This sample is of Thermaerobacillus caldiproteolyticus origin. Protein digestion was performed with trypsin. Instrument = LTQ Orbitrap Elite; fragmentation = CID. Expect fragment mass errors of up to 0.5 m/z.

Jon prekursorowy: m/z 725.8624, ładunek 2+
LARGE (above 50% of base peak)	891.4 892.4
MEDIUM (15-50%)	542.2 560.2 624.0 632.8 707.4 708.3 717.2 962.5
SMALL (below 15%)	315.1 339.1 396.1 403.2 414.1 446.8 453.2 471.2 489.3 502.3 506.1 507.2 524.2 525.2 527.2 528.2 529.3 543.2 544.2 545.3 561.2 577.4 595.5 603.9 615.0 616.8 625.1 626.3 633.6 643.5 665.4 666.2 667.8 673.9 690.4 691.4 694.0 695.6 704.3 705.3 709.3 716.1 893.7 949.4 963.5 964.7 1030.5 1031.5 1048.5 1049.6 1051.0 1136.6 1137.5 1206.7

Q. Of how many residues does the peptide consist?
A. The peptide has 13 residues.

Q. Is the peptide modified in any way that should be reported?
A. No reportable modification.

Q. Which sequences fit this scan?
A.
  SVQSSAPEYVEVR, very strong

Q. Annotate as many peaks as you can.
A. y3 = 403.2, y4 = 502.3, y5 = 665.4, y7 = 891.4, y8 = 962.5, y9 = 1049.6, y10 = 1136.6, y11++ = 632.8, b3 = 315.1, b5 = 489.3, b6 = 560.2, b9 = 949.4, b10 = 1048.5, y11-H2O++ = 624.0, b5-H2O = 471.2, b6-H2O = 542.2, b10-H2O = 1030.5, b6 isotope = 561.2, y7 isotope = 892.4, y8 isotope = 963.5, y10 isotope = 1137.5

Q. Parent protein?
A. VWFA domain-containing protein (HNR31_000427, A0A7V9Z4A2), residues 880 to 892.

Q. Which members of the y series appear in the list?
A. y3, y4, y5, y7, y8, y9, y10 and y11.

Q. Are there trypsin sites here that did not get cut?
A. It has none.